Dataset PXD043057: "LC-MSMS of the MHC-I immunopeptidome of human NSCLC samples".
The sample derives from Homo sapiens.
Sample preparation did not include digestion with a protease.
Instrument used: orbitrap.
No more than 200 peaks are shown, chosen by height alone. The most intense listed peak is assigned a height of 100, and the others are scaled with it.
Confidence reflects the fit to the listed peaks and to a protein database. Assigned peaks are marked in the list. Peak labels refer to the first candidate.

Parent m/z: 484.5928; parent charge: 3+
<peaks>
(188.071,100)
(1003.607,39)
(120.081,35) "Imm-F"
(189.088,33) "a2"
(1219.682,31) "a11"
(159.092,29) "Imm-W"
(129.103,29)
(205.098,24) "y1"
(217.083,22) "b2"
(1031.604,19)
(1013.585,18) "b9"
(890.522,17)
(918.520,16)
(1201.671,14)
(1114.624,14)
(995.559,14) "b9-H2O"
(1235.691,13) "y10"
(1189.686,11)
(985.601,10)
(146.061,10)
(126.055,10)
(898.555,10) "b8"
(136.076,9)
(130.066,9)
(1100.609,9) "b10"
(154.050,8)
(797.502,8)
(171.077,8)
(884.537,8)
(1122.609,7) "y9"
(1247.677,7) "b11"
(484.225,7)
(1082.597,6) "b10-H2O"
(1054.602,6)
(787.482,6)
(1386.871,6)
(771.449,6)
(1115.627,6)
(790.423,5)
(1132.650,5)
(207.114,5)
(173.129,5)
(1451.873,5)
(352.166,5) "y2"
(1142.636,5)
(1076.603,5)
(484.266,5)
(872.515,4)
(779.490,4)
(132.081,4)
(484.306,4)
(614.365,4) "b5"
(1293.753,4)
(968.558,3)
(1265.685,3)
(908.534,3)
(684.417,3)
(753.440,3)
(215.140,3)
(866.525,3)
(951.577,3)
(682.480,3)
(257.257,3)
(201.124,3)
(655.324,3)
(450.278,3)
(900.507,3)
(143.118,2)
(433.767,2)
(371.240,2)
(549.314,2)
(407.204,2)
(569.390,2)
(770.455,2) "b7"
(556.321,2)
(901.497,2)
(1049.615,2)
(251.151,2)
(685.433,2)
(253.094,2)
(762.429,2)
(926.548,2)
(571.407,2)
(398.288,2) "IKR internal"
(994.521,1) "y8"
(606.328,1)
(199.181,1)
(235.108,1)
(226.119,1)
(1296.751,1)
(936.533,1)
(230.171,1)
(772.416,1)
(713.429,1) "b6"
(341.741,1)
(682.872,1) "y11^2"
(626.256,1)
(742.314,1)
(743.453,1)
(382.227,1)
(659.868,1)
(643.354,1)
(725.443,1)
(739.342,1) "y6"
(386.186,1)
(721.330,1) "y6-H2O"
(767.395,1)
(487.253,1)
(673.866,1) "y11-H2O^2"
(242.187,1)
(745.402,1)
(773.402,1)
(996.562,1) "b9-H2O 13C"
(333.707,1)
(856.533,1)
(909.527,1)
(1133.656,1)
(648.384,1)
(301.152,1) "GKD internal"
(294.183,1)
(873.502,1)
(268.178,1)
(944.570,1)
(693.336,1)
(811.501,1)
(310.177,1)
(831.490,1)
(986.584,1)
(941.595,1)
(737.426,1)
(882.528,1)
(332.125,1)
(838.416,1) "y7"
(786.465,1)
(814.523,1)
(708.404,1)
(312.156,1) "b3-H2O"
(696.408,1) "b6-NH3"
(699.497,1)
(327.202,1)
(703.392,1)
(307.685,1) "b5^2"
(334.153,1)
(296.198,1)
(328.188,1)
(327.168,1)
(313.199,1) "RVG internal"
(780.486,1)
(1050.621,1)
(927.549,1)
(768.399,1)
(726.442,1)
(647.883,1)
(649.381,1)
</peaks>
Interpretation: SEIKRVGKDSFW 0.99
Modifications: none | Elemental formula: C66H102N18O19 | Theoretical neutral mass: 1450.7569 Da | Source protein: Drebrin-like protein (DBNL, Q9UJU6) | Residues: 169-180 | Species: Homo sapiens | Observed mass: 1450.757 Da